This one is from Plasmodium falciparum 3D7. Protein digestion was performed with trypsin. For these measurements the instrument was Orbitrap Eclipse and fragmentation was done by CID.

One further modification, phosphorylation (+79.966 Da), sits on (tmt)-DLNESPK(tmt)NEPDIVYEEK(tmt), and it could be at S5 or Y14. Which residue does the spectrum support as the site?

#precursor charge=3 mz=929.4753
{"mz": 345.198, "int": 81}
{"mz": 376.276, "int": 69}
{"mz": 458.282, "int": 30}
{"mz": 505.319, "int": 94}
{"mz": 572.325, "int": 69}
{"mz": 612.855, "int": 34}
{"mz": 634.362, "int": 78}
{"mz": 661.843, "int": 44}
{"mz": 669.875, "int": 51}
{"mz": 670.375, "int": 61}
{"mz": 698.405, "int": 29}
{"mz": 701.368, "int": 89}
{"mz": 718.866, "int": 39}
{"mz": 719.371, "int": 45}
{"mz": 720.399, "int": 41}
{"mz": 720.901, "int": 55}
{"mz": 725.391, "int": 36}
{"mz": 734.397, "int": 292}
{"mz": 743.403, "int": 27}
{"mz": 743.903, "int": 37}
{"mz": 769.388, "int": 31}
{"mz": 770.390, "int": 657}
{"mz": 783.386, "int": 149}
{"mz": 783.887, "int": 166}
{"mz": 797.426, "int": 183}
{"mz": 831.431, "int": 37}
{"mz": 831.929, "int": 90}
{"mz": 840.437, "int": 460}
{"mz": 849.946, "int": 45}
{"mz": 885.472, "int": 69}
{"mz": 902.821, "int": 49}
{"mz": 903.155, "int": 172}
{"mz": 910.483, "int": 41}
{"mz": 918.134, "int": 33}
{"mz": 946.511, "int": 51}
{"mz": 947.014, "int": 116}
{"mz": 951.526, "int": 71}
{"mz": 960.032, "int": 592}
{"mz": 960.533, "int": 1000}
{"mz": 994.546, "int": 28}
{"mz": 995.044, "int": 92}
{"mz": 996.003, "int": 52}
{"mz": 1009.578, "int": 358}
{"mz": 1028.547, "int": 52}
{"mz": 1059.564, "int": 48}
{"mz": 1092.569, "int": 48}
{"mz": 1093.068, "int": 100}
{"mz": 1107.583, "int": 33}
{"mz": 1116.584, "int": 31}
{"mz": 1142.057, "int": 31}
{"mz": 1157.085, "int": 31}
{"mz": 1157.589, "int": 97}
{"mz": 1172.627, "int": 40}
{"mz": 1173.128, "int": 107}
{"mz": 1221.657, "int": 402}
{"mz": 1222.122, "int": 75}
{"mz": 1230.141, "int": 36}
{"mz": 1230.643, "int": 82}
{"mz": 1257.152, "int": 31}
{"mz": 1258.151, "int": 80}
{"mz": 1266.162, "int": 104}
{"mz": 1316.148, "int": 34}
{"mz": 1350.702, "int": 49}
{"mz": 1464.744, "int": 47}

What is seen for y12^2 at 960.032, y6 at 1009.578 and y8 at 1221.657 fits S5 and does not fit Y14. Assigned site S5: (tmt)-DLNES(ph)PK(tmt)NEPDIVYEEK(tmt).

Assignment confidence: 0.99
Peak labels: 376.276 = y1 | 505.319 = y2 | 634.362 = y3 | 797.426 = y4 | 1009.578 = y6 | 1221.657 = y8 | 1350.702 = y9 | 1464.744 = y10 | 960.032 = y12^2 | 345.198 = b1 | 458.282 = b2 | 572.325 = b3 | 701.368 = b4 | 661.843 = b7^2 | 718.866 = b8^2 | 783.386 = b9^2 | 1107.583 = y7-NH3 | 951.526 = y12-NH3^2 | 994.546 = y13-H3PO4^2 | 1172.627 = y16-H3PO4^2 | 770.390 = b5-H3PO4 | 612.855 = b7-H3PO4^2 | 669.875 = b8-H3PO4^2 | 734.397 = b9-H3PO4^2 | 840.437 = b11-H3PO4^2 | 946.511 = b13-H3PO4^2 | 1092.569 = b15-H3PO4^2 | 1157.085 = b16-H3PO4^2 | 698.405 = PK(tmt)NE internal | 910.483 = PK(tmt)NEPD internal | 670.375 = b8-H3PO4^2 13C | 719.371 = b8^2 13C | 783.887 = b9^2 13C | 960.533 = y12^2 13C | 1093.068 = b15-H3PO4^2 13C | 1173.128 = y16-H3PO4^2 13C